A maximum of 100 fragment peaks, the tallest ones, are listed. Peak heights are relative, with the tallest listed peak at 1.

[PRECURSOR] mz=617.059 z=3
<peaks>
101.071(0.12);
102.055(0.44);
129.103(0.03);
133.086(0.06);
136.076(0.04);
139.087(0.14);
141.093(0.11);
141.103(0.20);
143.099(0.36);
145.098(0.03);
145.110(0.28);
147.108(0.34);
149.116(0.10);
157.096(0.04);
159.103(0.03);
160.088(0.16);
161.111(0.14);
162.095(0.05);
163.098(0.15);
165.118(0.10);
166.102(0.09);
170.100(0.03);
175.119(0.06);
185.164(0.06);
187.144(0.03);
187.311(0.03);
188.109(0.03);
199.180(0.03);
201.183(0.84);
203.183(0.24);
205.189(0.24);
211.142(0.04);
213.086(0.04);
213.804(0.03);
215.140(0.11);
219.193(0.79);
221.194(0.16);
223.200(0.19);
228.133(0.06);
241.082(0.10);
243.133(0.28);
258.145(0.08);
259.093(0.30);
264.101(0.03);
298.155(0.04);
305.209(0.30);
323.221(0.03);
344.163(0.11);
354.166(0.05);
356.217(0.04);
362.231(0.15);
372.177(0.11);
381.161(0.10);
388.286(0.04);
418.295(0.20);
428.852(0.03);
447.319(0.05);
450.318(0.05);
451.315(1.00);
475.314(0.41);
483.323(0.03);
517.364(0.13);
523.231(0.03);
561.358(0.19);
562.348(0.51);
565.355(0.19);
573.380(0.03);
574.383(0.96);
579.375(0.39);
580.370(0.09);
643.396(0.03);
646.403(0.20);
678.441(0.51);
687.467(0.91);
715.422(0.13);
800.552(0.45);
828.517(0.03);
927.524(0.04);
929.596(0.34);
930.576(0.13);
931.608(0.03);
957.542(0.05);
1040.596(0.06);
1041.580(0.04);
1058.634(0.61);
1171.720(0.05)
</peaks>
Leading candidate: (itraq8)-GIVLLEELVQK(itraq8)
ID confidence: very strong, 99%
Could also be: none found
Modified residues: an iTRAQ 8-plex tag on the N-terminus and an iTRAQ 8-plex tag on K11
Monoisotopic mass: 1848.1546 Da
Share of listed intensity explained: 52%
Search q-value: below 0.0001
Protein: Mitochondrial fission 1 protein (A0A3Q1H3Y5)
Residues: 67-77
Protein's organism: Acanthochromis polyacanthus
Matched peaks:
ion	m/z
immonium Q	101.07
immonium E	102.06
int. LE-CO	215.14
int. VQ	228.13
int. EE-H2O	241.08
int. LE	243.13
int. EE	259.09
tag ion	305.21
int. LEE-H2O	354.17
int. LLE	356.22
b1	362.23
int. LEE	372.18
a2	447.32
y1	451.32
b2	475.31
y2-NH3	562.35
b3	574.38
y2	579.38
y3	678.44
b4	687.47
b5	800.55
b6	929.60
b7	1058.63
b8	1171.72

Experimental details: Species: Acanthochromis polyacanthus. Proteins were subjected to digestion with trypsin. Instrument of acquisition: Q Exactive HF.